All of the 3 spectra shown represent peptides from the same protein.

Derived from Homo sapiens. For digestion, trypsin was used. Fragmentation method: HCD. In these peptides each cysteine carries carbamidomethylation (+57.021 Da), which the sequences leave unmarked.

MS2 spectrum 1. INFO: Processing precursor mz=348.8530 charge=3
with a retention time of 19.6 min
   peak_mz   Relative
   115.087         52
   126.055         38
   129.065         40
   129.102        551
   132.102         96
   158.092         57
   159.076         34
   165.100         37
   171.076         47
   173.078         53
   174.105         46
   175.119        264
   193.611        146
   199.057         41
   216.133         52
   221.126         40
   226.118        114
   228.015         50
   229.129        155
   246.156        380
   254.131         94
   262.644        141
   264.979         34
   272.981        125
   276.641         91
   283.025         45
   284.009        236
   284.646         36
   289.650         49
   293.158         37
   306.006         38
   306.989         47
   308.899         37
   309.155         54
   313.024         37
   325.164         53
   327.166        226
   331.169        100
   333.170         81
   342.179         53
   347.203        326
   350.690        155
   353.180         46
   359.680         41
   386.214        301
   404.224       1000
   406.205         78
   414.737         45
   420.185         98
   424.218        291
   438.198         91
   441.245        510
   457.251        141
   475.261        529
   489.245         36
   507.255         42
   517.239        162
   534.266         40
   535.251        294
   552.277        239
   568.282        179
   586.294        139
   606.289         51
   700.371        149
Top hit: ESKPQAGTAR (confident)
Annotated peaks: 129.065: int(AG), 158.092: y(1)-17, 159.076: int(GT), 165.100: y(3)-18(2+), 174.105: y(3)(2+), 175.119: y(1), 193.611: y(4)-18(2+), 216.133: int(SK), 226.118: int(PQ), 229.129: y(2)-17, 246.156: y(2), 276.641: b(5)-18(2+), 293.158: y(6)-18(2+), 327.166: b(3)-18, 342.179: y(7)-17(2+), 347.203: y(3), 350.690: y(7)(2+), 386.214: y(4)-18, 404.224: y(4), 414.737: y(8)(2+), 424.218: b(4)-18, 441.245: int(SKPQ), 457.251: y(5)-18, 475.261: y(5), 552.277: b(5)-18, 586.294: y(6)-17, 700.371: y(7)

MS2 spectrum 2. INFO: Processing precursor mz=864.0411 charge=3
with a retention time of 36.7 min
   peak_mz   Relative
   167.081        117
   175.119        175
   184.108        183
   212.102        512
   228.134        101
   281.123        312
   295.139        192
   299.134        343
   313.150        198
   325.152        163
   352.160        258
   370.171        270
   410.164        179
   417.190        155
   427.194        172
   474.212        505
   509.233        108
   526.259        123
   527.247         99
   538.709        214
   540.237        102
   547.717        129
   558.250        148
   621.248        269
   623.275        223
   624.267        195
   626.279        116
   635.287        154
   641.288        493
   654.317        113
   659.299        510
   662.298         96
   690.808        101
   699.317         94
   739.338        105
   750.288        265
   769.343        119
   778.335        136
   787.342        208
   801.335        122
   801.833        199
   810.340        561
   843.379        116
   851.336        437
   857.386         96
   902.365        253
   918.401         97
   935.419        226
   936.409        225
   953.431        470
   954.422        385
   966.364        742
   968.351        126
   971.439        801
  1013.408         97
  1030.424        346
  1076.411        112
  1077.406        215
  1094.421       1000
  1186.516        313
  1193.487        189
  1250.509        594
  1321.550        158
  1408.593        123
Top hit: NPGTSTTPSQPNSAGVQ(deam)DTEMGPCR (probable) or PNGTSTTPSQPNSAGVQ(deam)DTEMGPCR (unlikely)
Annotated peaks for the leading candidate: 175.119: y(1), 184.108: a(2), 212.102: b(2), 228.134: int(AGV), 281.123: int(PNS-18), 295.139: int(PSQ-18), 299.134: int(PNS), 313.150: int(PSQ), 352.160: b(4)-18, 370.171: b(4), 427.194: int(SQPN), 526.259: int(PNSAGV), 538.709: y(9)-18(2+), 540.237: b(6)-18, 547.717: y(9)(2+), 558.250: b(6), 641.288: b(7)-18, 659.299: b(7), 801.335: y(15)-18(2+), 801.833: y(15)-17(2+), 810.340: y(15)(2+), 843.379: b(9), 953.431: b(10)-18, 954.422: b(10)-17, 971.439: b(10), 1076.411: y(9)-18, 1094.421: y(9), 1193.487: y(10), 1250.509: y(11), 1321.550: y(12)

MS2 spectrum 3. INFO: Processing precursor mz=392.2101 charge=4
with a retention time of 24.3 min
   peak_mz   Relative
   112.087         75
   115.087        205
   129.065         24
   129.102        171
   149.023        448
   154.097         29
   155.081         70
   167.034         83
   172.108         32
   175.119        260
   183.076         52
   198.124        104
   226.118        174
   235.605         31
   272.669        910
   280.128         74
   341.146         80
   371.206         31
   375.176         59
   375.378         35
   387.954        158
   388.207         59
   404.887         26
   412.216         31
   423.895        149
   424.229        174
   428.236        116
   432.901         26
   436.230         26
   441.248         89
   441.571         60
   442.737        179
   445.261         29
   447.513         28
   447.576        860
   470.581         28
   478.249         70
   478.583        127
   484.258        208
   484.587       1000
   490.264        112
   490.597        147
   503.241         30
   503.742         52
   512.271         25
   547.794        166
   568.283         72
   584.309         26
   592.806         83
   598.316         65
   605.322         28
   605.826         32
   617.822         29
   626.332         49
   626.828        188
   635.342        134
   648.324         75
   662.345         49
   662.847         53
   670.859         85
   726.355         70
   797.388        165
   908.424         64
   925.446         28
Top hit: PQAGTARPQDVNRR (confident)
Annotated peaks: 112.087: imm. R-17, 129.065: int(AG), 175.119: y(1), 198.124: a(2), 226.118: b(2), 272.669: y(4)(2+), 280.128: b(3)-17, 341.146: int(PQD), 371.206: y(9)(3+), 387.954: prec-17(4+), 388.207: prec-17(4+) isotope, 404.887: y(10)(3+), 423.895: y(11)(3+), 424.229: y(11)(3+) isotope, 428.236: y(3)-17, 442.737: y(7)(2+), 445.261: y(3), 447.576: y(12)(3+), 490.264: y(13)(3+), 490.597: y(13)(3+) isotope, 503.241: b(10)-17(2+), 512.271: y(8)-17(2+), 547.794: y(9)-17(2+), 598.316: y(10)-17(2+), 626.332: y(11)-18(2+), 626.828: y(11)-17(2+), 635.342: y(11)(2+), 662.345: y(12)-17(2+), 662.847: y(12)-17(2+) isotope, 670.859: y(12)(2+)

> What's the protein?
Insulin-like growth factor-binding protein 6 (IGFBP6, P24592).

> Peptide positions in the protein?
ESKPQAGTAR (119-128), PQAGTARPQDVNRR (122-135), NPGTSTTPSQPNSAGVQDTEMGPCR (140-164).

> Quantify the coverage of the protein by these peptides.
42 of 240 amino acid residues (18%).